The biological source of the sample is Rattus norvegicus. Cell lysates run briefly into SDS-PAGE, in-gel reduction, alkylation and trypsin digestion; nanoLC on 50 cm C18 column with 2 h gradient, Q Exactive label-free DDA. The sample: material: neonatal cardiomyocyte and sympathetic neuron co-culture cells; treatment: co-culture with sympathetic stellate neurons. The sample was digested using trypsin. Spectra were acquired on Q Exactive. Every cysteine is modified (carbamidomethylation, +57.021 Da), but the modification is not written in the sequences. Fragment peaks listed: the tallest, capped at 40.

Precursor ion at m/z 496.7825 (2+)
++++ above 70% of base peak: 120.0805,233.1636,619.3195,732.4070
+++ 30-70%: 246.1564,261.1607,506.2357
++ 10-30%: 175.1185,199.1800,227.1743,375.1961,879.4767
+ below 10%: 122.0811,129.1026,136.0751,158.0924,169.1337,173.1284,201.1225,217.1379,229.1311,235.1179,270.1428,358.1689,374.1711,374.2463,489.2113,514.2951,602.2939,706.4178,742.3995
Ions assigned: y1 +R = 175.1185; y2 +A = 246.1564; y3 +E = 375.1961; y4 +M = 506.2357; y5 +L = 619.3195; y6 +I = 732.4070; y7 +F = 879.4767; b2 +LF = 261.1607; b3 +I = 374.2463; y1-NH3 = 158.0924; y2-NH3 = 229.1311; y3-NH3 = 358.1689; y4-NH3 = 489.2113; y5-NH3 = 602.2939; a2 = 233.1636; internal IL-CO = 199.1800; internal IL = 227.1743; internal LME = 374.1711; imm. F = 120.0805
Match: LFILMEAR
Probability: 0.99
Other contenders: none
Molecular formula: C46H77N11O11S; Calculated monoisotopic mass: 991.5525 Da; Error: -2.0 ppm; Bond coverage: 7 of 7; Organism: Rattus norvegicus; Observed mass: 991.550 Da; Residues whose order the peaks leave open: none